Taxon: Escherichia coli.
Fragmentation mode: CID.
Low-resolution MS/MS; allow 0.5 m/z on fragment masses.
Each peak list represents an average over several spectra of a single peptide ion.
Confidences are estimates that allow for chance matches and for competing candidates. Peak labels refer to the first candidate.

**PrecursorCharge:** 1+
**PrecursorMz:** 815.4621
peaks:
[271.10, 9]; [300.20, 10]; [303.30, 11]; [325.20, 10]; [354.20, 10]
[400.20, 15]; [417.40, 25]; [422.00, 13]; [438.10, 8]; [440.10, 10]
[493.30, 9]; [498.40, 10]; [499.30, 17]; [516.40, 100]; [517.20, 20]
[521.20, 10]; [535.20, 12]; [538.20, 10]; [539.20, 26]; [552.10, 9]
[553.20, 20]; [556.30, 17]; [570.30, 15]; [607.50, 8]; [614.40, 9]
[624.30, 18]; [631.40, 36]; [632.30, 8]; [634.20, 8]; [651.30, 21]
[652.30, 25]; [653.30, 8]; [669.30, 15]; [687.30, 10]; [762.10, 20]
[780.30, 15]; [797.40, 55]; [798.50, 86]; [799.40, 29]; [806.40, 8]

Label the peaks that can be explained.
y5 = 516.40 | precursor-NH3 = 798.50 | precursor-H2O = 797.40 | y6 = 631.40 | y4 = 417.40 | y5-NH3 = 499.30 | b6 = 570.30 | y3 = 303.30 | b3 = 300.20 | y6-NH3 = 614.40 | y6 M+1 = 632.30

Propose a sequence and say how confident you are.
AIDVNGVK 99%

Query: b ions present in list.
b3 and b6.

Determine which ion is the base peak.
m/z 516.40 represents y5, namely the last 5 residues (VNGVK), charge 1+.

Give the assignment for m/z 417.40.
The annotation at m/z 417.40 is y4, which stands for the last 4 residues (NGVK), charge 1+.

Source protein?
Alanine--tRNA ligase (alaS, P00957), residues 765 to 772.